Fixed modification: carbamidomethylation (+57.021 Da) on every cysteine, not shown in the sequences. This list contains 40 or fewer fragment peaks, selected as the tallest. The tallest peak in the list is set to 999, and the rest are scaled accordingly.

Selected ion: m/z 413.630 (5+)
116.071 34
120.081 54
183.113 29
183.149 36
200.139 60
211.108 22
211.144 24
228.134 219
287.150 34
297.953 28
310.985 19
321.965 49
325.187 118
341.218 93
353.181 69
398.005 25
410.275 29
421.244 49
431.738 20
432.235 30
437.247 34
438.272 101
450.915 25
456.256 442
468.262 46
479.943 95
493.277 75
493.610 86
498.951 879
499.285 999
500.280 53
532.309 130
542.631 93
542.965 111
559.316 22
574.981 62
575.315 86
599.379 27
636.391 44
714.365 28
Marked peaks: 532.309 y10++ | 479.943 y13+++ | 498.951 y14+++ | 542.631 y15+++ | 574.981 y16+++ | 228.134 b2+ | 341.218 b3+ | 438.272 b4+ | 636.391 y5-NH3+ | 211.108 b2-NH3+ | 421.244 b4-NH3+ | 200.139 a2+ | 410.275 a4+ | 183.149 IP-CO internal | 211.144 IP internal | 325.187 NIP internal | 432.235 GAFR internal | 120.081 imm. F | 499.285 y14+++ M+1 | 542.965 y15+++ M+1 | 575.315 y16+++ M+1
Best candidate: INIPMGAFRPGAGQPPRRK with an M+1 precursor
Confidence: uncertain
Lower-ranked matches: INIPMGAFRPGAGQ(deam)PPRRK (outside chance)
Measured neutral mass: 2063.114 Da (M+1 peak)

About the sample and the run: organism=Homo sapiens. Acquired with HCD fragmentation.